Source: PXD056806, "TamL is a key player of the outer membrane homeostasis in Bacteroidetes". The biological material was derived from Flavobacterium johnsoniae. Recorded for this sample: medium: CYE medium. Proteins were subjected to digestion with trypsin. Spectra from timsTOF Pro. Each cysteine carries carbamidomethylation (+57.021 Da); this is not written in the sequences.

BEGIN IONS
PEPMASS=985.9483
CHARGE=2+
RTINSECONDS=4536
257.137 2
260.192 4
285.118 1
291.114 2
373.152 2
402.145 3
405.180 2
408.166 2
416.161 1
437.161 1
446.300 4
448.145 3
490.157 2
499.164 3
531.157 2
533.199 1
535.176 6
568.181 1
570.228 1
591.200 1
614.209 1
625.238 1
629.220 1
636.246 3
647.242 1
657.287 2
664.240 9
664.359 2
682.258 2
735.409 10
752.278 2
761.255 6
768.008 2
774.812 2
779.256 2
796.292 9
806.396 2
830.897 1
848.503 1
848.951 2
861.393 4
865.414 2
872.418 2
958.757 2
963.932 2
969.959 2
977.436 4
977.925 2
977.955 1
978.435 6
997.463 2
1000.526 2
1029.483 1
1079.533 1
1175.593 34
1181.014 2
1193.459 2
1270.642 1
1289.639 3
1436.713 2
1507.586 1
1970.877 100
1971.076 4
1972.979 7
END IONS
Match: GDGMSSFNPDDIASMSVLK
Estimated probability: 99%
Competing matches: none close
Elemental formula: C82H131N21O31S2; Monoisotopic mass: 1969.8761 Da; Precursor mass error: +3.0 ppm; Share of listed intensity explained: 67%; Neutral mass: 1969.882 Da
Interpreted peaks: 260.19 -> y2, 405.18 -> internal-SMSV, 446.30 -> y4, 448.15 -> b5, 535.18 -> b6, 664.24 -> b7-H2O, 664.36 -> y6, 682.26 -> b7, 735.41 -> y7, 779.26 -> b8-NH3, 796.29 -> b8, 848.50 -> y8, 977.44 -> precursor-NH3++, 1175.59 -> y11, 1289.64 -> y12, 1436.71 -> y13, 1507.59 -> b15-H2O, 1970.88 -> precursor